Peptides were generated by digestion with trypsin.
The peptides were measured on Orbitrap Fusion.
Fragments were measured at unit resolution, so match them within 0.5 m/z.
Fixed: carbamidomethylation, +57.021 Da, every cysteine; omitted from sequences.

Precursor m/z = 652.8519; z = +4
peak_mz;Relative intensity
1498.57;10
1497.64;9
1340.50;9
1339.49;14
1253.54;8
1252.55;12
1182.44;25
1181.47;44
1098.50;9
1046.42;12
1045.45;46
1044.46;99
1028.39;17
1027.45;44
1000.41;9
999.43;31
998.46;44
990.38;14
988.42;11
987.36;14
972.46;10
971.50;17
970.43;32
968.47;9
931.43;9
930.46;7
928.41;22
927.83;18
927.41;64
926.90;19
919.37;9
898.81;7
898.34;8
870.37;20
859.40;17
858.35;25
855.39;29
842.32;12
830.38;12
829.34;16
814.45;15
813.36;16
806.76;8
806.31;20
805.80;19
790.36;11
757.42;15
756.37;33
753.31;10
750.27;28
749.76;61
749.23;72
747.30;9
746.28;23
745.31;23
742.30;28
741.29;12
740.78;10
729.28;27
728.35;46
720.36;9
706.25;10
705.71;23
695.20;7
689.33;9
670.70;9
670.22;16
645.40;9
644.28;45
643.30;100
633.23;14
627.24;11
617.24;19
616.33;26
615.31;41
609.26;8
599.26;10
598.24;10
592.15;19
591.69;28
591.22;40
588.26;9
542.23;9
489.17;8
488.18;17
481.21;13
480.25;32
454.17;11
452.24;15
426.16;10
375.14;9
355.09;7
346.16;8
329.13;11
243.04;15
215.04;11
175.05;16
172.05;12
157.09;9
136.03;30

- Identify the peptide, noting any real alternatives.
  - RPLLYIGGGAISASAHGEIQELAER (prob. 99%)

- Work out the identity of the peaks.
  175.05 is y1 +R; 375.14 is y3 +AE; 488.18 is y4 +L; 617.24 is y5 +E; 745.31 is y6 +Q; 858.35 is y7 +I; 987.36 is y8 +E; 1044.46 is y9 +G; 1181.47 is y10 +H; 1252.55 is y11 +A; 1339.49 is y12 +S; 670.22 is y12++; 705.71 is y13++ +A; 1497.64 is y14 +S; 749.23 is y14++; 805.80 is y15++ +I; 898.34 is y18++ +GGA; 926.90 is y19++ +G; 480.25 is b4; 643.30 is b5 +Y; 756.37 is b6 +I; 813.36 is b7 +G; 870.37 is b8 +G; 927.41 is b9 +G; 998.46 is b10 +A; 1027.45 is y9-NH3; 452.24 is a4; 615.31 is a5; 728.35 is a6 or y6-NH3; 970.43 is y8-NH3 or a10; 136.03 is imm(Y); 481.21 is b4 isotope; 644.28 is b5 isotope; 757.42 is b6 isotope; 859.40 is y7 isotope; 988.42 is y8 isotope; 999.43 is b10 isotope; 1028.39 is y9-NH3 isotope; 1045.45 is y9 isotope; 1182.44 is y10 isotope; 1253.54 is y11 isotope; 1340.50 is y12 isotope; 1498.57 is y14 isotope

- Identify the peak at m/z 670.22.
  The peak at m/z 670.22 is y12++: the last 12 residues (SAHGEIQELAER), charge 2+.

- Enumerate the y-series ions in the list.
  y1, y3, y4, y5, y6, y7, y8, y9, y10, y11, y12, y13, y14, y15, y18 and y19.